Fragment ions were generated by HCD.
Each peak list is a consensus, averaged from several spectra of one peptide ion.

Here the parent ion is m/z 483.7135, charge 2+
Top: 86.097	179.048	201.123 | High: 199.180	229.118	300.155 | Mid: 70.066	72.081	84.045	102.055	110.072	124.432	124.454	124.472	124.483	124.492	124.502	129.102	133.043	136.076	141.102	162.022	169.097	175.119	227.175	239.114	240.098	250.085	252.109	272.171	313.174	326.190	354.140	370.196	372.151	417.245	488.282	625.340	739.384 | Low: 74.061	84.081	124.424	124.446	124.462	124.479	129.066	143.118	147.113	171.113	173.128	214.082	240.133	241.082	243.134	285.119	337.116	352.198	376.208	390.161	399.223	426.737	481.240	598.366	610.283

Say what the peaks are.
179.048 (y1+), 250.085 (y2+), 337.116 (y3+), 229.118 (b2+), 300.155 (b3+), 399.223 (b4+), 201.123 (a2+), 143.118 (internal AV-CO), 171.113 (internal AV), 72.081 (immonium V), 86.097 (immonium L/I), 133.043 (immonium C(cam))

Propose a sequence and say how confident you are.
#1 DLAVSSGSAC[Carbamidomethyl] (prob. 0.99)